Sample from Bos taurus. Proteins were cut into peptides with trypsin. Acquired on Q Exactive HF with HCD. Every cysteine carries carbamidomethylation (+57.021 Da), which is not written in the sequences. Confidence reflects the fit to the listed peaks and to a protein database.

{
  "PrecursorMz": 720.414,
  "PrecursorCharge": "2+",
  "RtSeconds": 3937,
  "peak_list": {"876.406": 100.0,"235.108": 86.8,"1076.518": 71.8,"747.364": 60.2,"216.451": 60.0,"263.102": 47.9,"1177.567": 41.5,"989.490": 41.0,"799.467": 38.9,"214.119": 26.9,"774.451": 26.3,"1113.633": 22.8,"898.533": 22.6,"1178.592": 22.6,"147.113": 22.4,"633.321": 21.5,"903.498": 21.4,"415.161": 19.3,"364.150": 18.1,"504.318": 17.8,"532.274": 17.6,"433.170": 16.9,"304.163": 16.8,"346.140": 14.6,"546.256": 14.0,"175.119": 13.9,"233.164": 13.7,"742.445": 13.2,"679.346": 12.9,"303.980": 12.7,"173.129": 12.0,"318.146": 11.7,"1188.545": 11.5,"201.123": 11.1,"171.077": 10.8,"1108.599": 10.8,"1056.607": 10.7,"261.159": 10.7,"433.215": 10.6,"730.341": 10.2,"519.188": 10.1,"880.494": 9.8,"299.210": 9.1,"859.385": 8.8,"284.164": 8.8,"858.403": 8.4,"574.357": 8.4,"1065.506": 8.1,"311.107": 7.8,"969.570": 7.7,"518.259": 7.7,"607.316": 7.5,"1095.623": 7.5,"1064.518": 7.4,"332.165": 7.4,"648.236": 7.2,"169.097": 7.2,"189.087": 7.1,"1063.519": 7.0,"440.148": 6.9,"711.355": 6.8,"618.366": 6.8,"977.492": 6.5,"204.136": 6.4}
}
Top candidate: AAALGSAVGPAGLVTGK, 99%
Mods: none | Chemical formula: C63H110N18O20 | Calculated monoisotopic mass: 1438.8144 Da | Share of listed intensity explained: 15% | Bond coverage: 10 of 16 | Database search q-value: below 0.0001 | Species: Bos taurus | Stretches of unproven order: P10-A11, G12-T15
Peaks accounted for: 147.113 [y1] | 204.136 [y2] | 214.119 [b3] | 574.357 [y6] | 742.445 [y8] | 799.467 [y9] | 898.533 [y10] | 969.570 [y11] | 1056.607 [y12] | 1095.623 [y13-H2O] | 1113.633 [y13]
Apparently also in the isolation window: DFTSLENTVEER (2+), giving 175.119 [y1] | 263.102 [b2] | 304.163 [y2] | 364.150 [b3] | 532.274 [y4] | 633.321 [y5] | 747.364 [y6] | 876.406 [y7] | 989.490 [y8] | 1076.518 [y9] | 1177.567 [y10]